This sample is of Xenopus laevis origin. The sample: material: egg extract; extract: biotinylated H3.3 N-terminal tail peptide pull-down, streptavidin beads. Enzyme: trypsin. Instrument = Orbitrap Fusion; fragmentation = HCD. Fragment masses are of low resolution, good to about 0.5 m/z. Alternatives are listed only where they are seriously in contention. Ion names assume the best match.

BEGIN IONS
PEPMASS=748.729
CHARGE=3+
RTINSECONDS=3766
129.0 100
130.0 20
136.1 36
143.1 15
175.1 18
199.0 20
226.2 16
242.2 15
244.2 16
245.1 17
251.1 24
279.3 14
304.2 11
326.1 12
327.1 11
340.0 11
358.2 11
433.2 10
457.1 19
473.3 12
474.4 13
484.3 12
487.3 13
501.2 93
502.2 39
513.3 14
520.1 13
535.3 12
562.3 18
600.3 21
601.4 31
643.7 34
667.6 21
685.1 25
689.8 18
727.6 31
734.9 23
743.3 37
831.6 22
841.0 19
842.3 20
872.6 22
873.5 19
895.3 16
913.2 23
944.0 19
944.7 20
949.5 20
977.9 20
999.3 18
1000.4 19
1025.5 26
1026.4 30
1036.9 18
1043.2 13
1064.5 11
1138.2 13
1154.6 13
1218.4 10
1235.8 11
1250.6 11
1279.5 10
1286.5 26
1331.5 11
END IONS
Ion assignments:
mz,ion
175.1,y1 +R
501.2,y5
251.1,y5(2+)
600.3,y6 +V
842.3,y8 +NK
457.1,y9(2+) +A
1026.4,y10 +L
1286.5,y12 +M[+15.9949]L
643.7,y12(2+)
520.1,y14(3+) +RD
944.0,y17(2+) +TEV
1218.4,b10
1331.5,b11 +L
872.6,b15(2+)
895.3,y9-18
340.0,b3-18
1000.4,y18(2+) or b18(2+)
502.2,y5+i
Peptide call: EDLTEVRDM[+15.9949]LLANKVPASAR
Est. probability: 0.99
PTMs: oxidation on M9 | Formula: C94H162N28O33S | Monoisotopic mass: 2243.1580 Da | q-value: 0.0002